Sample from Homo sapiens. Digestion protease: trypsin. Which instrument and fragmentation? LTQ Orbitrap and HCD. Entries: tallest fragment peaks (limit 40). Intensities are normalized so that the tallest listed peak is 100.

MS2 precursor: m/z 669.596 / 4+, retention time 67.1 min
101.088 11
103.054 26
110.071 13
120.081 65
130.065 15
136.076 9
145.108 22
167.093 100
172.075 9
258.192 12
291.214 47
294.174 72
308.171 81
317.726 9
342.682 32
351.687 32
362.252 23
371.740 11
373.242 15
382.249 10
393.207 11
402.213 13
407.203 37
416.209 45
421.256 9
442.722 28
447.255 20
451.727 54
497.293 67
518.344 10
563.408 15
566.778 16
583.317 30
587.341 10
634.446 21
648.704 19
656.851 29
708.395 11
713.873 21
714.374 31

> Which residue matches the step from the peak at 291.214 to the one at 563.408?
The distance between the peaks is 272.194, which fits the residue mass of lysine (K) with an iTRAQ 4-plex tag, 272.197.

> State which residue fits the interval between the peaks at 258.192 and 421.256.
A gap of 163.064 fits tyrosine (Y), residue mass 163.063.

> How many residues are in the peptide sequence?
19 residues in total.

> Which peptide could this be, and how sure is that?
[+144.1021]-LYH[+57.0215]SEAFTVNFGDTEEAK[+144.1021]K[+144.1021] (very likely, 90%)

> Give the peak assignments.
110.071 -> immonium H, 120.081 -> immonium F, 136.076 -> immonium Y, 145.108 -> whole tag, 258.192 -> b1, 291.214 -> y1, 308.171 -> b3 2+, 317.726 -> y3 2+, 342.682 -> b4-H2O 2+, 351.687 -> b4 2+, 373.242 -> y4-H2O 2+, 382.249 -> y4 2+, 407.203 -> b5-H2O 2+, 416.209 -> b5 2+, 421.256 -> b2, 442.722 -> b6-H2O 2+, 451.727 -> b6 2+, 497.293 -> y6 2+, 563.408 -> y2, 566.778 -> b8-H2O 2+, 583.317 -> y8 2+, 587.341 -> a3, 634.446 -> y3, 656.851 -> y9 2+, 713.873 -> y10 2+, 714.374 -> y10 2+ isotope

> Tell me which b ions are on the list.
b1, b2, b3, b4, b5 and b6.

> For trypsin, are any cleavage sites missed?
n = 1; after K18.